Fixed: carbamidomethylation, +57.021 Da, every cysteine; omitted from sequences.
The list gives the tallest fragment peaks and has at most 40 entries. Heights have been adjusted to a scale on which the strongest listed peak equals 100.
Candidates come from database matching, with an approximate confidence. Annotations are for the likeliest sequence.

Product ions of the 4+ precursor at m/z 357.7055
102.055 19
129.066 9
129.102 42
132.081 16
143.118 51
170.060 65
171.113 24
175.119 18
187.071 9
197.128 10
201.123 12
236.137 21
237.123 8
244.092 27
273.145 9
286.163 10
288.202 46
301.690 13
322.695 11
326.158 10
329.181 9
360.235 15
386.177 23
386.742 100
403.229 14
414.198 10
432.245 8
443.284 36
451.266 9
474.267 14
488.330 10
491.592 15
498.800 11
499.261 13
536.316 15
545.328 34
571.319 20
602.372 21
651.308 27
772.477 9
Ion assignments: 360.24 -> y3 | 488.33 -> y4 | 602.37 -> y5 | 301.69 -> y5++ | 772.48 -> y7 | 386.74 -> y7++ | 443.28 -> y8++ | 536.32 -> y10++ | 129.07 -> b2 | 244.09 -> b3 | 414.20 -> b5 | 129.10 -> y1-H2O | 498.80 -> y9-H2O++ | 102.06 -> imm(E)
Top hit: AGDLGEIGLNKGRK
Conf.: 99%
Chemical formula: C60H106N20O20
Precursor error: +2.6 ppm
Bonds covered: 9 of 13
Source protein: G patch domain-containing protein 1 (GPATCH1, Q9BRR8)
Protein positions: 265-278
Protein's organism: Homo sapiens
Measured neutral mass: 1426.793 Da
Stretches of unproven order: A1-G2, G8-L9, G12-K14

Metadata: This one is from Homo sapiens. Recorded for this sample: strain: HEK293T; material: cells. The proteins underwent trypsin digestion. Which fragmentation method? HCD.